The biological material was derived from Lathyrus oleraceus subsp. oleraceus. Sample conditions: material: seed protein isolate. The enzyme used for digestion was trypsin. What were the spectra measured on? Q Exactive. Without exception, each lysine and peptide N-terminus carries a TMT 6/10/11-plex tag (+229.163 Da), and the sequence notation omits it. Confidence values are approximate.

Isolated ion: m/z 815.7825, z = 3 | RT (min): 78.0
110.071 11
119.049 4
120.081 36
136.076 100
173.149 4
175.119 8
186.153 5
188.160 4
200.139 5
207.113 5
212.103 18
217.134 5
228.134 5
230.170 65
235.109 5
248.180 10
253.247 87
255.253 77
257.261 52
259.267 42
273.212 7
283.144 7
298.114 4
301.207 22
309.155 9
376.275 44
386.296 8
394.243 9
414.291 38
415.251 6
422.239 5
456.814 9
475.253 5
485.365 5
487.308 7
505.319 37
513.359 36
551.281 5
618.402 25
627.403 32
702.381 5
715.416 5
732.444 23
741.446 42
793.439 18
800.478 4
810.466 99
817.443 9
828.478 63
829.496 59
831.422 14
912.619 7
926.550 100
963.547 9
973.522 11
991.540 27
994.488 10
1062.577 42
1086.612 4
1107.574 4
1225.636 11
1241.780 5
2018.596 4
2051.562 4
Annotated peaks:
m/z 136.08: imm. Y
m/z 926.55: y_6+
m/z 810.47: b_6-H2O+
m/z 230.17: tag ion
m/z 828.48: b_6+
m/z 829.50: y_5+
m/z 376.28: y_1+
m/z 1062.58: b_8+
m/z 741.45: b_5+
m/z 414.29: b_2+
m/z 505.32: y_2+
m/z 120.08: imm. F
m/z 513.36: b_3+
m/z 627.40: b_4+
m/z 991.54: b_7+
m/z 618.40: y_3+
m/z 732.44: y_4+
m/z 301.21: b_1+
m/z 212.10: internal-PN
m/z 973.52: b_7-H2O+
m/z 1225.64: b_9+
m/z 963.55: a_7+
m/z 309.16: internal-PPN
m/z 386.30: a_2+
m/z 487.31: y_2-H2O+
m/z 273.21: a_1+
m/z 415.25: y_5++
m/z 200.14: internal-NI-CO
m/z 422.24: internal-PPNI
m/z 235.11: internal-YA
m/z 715.42: y_4-NH3+
m/z 207.11: internal-YA-CO
m/z 228.13: internal-NI
m/z 485.37: a_3+
m/z 551.28: internal-PPNIE
m/z 800.48: a_6+
Likeliest peptide: AIVNNSYAYFFPPNIEK
Confidence: secure
Precursor mass error: +4.5 ppm
Cleavages seen: 15 of 16
Protein: Transmembrane protein (KIW84_076844, A0A9D5A1P8)
Location: 79-95
Precursor neutral mass: 2444.326 Da